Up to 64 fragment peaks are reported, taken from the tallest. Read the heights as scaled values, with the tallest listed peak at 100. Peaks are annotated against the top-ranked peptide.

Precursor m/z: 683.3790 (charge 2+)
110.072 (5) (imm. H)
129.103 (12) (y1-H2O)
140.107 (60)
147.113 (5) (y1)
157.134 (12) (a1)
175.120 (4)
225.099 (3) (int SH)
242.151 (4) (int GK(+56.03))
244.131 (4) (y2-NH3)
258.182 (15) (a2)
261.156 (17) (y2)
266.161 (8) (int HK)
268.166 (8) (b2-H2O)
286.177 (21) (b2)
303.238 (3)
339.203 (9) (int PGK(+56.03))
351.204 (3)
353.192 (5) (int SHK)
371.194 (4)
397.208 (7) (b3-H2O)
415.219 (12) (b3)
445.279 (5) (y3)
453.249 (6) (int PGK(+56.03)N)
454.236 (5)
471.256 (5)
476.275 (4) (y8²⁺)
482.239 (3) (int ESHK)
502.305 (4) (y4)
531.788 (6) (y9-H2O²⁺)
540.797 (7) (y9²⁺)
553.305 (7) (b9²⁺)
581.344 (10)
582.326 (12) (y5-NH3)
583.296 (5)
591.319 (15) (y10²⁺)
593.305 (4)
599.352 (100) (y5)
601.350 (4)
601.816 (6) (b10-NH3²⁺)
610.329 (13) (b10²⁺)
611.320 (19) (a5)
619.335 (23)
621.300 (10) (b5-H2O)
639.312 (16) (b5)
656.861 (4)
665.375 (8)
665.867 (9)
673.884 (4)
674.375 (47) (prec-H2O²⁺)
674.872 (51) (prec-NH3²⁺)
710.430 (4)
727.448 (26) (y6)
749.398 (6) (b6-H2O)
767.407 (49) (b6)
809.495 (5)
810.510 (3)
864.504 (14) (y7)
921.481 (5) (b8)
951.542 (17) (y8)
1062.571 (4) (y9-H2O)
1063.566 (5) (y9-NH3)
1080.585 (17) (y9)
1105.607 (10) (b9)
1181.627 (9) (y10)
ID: K(+56.03)TESHKPGK(+56.03)NK
How sure: favoured, 70%
Could also be: (+56.03)-KTESHKPGK(+56.03)NK - outside chance, 15%
Protein: Histone H2A type 2-B (H2AC21, Q8IUE6) | Organism: Homo sapiens | Neutral mass: 1364.743 Da

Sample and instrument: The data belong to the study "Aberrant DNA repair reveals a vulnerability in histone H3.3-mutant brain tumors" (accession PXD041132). organism=Homo sapiens. The sample: strain: U2OS; material: cells (histone gel bands from total extract). The protease used was trypsin. Spectra from Q Exactive HF, fragmentation method HCD.